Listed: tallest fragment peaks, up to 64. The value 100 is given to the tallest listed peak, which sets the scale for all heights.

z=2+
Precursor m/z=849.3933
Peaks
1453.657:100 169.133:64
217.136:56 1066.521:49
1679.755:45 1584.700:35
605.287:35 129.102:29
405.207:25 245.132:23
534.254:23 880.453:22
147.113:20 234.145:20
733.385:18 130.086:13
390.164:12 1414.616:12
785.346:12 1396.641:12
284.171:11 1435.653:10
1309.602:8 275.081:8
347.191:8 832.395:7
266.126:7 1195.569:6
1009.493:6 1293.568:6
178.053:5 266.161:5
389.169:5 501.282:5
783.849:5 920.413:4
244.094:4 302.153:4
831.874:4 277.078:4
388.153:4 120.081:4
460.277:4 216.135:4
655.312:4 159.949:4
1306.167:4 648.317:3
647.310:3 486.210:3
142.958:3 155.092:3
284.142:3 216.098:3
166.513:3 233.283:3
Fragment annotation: y1 +K = 147.113, y2 +S = 234.145, y4 +GN = 405.207, y5 +E = 534.254, y6 +A = 605.287, y7 +K = 733.385, y8 +F = 880.453, y9 +E = 1009.493, y10 +G = 1066.521, y11 +E = 1195.569, y12 +N = 1309.602, y12(2+) = 655.312, y13 +S = 1396.641, y14 +G = 1453.657, y15 +M = 1584.700, b2 +LM = 245.132, b3 +G = 302.153, b12 = 1293.568, y1-H2O = 129.102, y1-NH3 = 130.086, y2-H2O = 216.135, y14-H2O = 1435.653, y15-H2O(2+) = 783.849, b3-H2O = 284.142, b5-NH3 = 486.210, a2 = 217.136, internal-NE-CO = 216.098, internal-NE = 244.094, imm F = 120.081
Putative peptide: LMGSNEGEFKAEGNSK
Certainty: firm, 99%
Chemical formula: C70H112N20O27S; Mass error: -0.4 ppm; Backbone bonds with an ion: 14 of 15; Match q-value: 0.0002

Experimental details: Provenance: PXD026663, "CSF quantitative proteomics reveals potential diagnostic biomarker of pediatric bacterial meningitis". Taxonomy: Homo sapiens. Sample conditions: material: cerebrospinal fluid. For digestion, trypsin was used. These spectra were measured on Q Exactive. Fragment peaks have been charge-reduced to 1+ wherever their charge could be determined.